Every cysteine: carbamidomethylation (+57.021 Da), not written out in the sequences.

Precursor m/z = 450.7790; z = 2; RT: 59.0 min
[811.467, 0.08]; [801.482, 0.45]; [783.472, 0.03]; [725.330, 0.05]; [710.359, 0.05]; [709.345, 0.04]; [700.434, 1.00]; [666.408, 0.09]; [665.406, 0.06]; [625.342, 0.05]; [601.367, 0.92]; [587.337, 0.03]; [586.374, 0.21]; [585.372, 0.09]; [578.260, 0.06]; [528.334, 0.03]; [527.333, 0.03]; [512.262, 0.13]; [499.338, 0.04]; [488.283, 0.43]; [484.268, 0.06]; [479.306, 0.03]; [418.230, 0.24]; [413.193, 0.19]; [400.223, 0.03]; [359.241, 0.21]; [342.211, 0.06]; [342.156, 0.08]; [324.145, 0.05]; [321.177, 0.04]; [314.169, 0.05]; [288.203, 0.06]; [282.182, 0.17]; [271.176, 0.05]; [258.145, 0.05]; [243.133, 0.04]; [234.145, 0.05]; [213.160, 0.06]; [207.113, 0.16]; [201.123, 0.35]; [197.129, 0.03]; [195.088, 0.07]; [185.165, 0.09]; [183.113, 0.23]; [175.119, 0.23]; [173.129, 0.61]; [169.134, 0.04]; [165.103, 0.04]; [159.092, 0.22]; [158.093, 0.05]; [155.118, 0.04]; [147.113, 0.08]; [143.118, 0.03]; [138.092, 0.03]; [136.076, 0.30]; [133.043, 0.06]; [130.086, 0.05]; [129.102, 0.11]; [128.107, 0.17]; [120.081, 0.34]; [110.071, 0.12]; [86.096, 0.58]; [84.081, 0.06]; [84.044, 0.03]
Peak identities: y6 700.434, y5 601.367, a2 173.129, imm(L/I) 86.096, y7 801.482, y4 488.283, b2 201.123, b2-H2O 183.113, y1 175.119, y3 359.241, b3-H2O 282.182, VL-CO internal 185.165, y3-NH3 342.211, y2 288.203, VL internal 213.160, y2-NH3 271.176, y1-NH3 158.093, LEA internal 314.169, LE internal 243.133, imm(E-H2O) 84.044, y7-H2O 783.472
Top hit: VTVLEALR
Probability correct: 99%
Modifications: none
Formula: C40H73N11O12
Calculated monoisotopic mass: 899.5440 Da
Intensity explained: 60%
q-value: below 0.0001
Protein: G-patch domain-containing protein (TGME49_233080, A0A125YSI1)
Species: Toxoplasma gondii
Order not fixed by the main ion series: none
Likely interfering peptide: HGFAVLFCPSSK/3 at m/z 450.56, with y1 147.113, b2 195.088, y2 234.145, y3 321.177, b3 342.156, b4 413.193, y4 418.230, b5 512.262, y5 578.260, b6 625.342, y6 725.330

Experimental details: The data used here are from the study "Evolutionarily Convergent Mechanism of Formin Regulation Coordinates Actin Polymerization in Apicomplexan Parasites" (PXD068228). Species of origin: Toxoplasma gondii ME49. Experimental condition: strain: ME49; extract: in-gel tryptic digest. Digestion enzyme: trypsin. Run on Orbitrap Eclipse.